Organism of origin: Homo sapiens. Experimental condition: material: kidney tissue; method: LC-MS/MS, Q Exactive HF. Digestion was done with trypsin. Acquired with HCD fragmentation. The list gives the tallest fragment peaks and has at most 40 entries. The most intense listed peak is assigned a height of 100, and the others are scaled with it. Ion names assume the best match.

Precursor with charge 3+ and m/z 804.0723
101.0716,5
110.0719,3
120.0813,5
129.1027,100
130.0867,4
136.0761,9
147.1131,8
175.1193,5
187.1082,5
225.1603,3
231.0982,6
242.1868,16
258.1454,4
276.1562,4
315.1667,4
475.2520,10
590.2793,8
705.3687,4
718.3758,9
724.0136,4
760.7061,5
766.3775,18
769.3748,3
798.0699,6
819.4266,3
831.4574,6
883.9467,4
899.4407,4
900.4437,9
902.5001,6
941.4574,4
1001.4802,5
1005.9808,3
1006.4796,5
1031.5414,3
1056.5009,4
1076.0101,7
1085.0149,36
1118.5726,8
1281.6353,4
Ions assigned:
| m/z | ion |
|---|---|
| 101.07 | immonium Q |
| 129.10 | y1-H2O+ |
| 130.09 | y1-NH3+ |
| 136.08 | immonium Y |
| 147.11 | y1+ |
| 225.16 | b2-NH3+ |
| 231.10 | TE internal |
| 242.19 | b2+ |
| 258.15 | y2-H2O+ |
| 276.16 | y2+ |
| 315.17 | KDA internal |
| 475.25 | y4+ |
| 590.28 | y5+ |
| 705.37 | y12++ |
| 718.38 | y6+ |
| 766.38 | y20+++ |
| 798.07 | p-H2O+++ |
| 819.43 | y14++ |
| 831.46 | y7+ |
| 883.95 | y15++ |
| 902.50 | y8+ |
| 941.46 | y16++ |
| 1001.48 | b9+ |
| 1005.98 | y17++ |
| 1006.48 | y17++ 13C |
| 1031.54 | y9+ |
| 1056.50 | y18++ |
| 1076.01 | y19-H2O++ |
| 1085.01 | y19++ |
| 1118.57 | y10+ |
| 1281.64 | y11+ |
Likeliest peptide: LKGTEDELDKYSEALKDAQEK - almost certain
Modifications: none; Molecular formula: C103H168N26O40; Theoretical neutral mass: 2409.1911 Da; Precursor error: +1.6 ppm; Cleavages seen: 18 of 20; Precursor neutral mass: 2409.195 Da